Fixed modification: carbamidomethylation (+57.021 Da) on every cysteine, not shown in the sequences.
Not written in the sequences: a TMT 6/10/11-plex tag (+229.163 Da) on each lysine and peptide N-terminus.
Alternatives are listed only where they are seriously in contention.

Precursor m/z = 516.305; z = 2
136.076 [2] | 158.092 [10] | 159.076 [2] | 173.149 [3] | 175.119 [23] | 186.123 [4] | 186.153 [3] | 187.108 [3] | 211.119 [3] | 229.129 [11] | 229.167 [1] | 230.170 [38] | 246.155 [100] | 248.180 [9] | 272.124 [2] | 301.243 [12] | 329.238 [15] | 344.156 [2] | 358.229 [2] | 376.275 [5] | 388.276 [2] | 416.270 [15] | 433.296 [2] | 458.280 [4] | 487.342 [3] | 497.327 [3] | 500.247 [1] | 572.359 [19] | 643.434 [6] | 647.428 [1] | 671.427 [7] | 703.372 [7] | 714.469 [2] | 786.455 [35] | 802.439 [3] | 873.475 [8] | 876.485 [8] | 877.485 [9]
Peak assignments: 175.119 y1 +R, 246.155 y2 +A, 703.372 y7, 329.238 b1 +V, 416.270 b2 +S, 572.359 b4 +VG, 671.427 b5 +V, 786.455 b6 +D, 158.092 y1-NH3, 229.129 y2-NH3, 344.156 y3-NH3, 500.247 y5-NH3, 497.327 b3-H2O, 301.243 a1, 388.276 a2, 487.342 a3, 643.434 a5, 187.108 internal SV, 272.124 internal GVD, 230.170 whole tag
Top hit: VSVGVDAR 0.99
PTMs: only the fixed ones; Calculated mass: 1030.5974 Da; Backbone bonds with an ion: 6 of 7; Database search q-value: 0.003; Observed mass: 1030.595 Da; Peptide ends: one end was not made by the enzyme; Order taken from the database: V3-G4

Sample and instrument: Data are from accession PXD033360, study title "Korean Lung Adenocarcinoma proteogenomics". Species sampled: Homo sapiens. Conditions of this sample: material: lung tissue; clinical group: never-smoker lung adenocarcinoma without EGFR or ALK alteration; extract: tryptic peptides, high-pH reversed-phase fraction, global proteome; fraction: 12. Proteolysis: trypsin. Mass spectrometer Q Exactive, fragmentation HCD.